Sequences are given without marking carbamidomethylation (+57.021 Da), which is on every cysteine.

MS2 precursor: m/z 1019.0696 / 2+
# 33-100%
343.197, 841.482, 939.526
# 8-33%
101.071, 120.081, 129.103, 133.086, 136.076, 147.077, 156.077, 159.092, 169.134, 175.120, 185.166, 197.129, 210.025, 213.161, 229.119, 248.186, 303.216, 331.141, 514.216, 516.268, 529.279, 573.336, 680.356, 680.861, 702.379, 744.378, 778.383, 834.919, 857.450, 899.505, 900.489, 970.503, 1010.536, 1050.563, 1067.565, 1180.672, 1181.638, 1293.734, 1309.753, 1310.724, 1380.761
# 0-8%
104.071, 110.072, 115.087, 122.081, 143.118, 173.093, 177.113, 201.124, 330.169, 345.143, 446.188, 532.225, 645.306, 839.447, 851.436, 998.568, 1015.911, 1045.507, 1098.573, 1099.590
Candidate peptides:
* VLSTDIDLLQPPAELEKR (fairly high, 90%)
Mods: none | Error: +4.6 ppm | Cleavages seen: 8 of 17 | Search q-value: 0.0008 | From protein: 40S ribosomal protein S27 (Mp_5g09510, A0AAF6BGL9) | Species: Marchantia polymorpha | Measured neutral mass: 2036.125 Da
Fragment ions: 175.120 is y1, 303.216 is y2, 939.526 is y8, 1067.565 is y9, 1180.672 is y10, 1293.734 is y11, 213.161 is b2, 516.268 is b5, 744.378 is b7, 857.450 is b8, 1050.563 is y9-NH3, 839.447 is b8-H2O, 185.166 is a2, 1010.536 is precursor-NH3++, 330.169 is internal TDI, 101.071 is immonium Q

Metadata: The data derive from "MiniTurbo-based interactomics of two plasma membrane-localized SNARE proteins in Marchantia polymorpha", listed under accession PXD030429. The biological material was derived from Marchantia polymorpha. Enzyme: trypsin. Instrument: Q Exactive, HCD.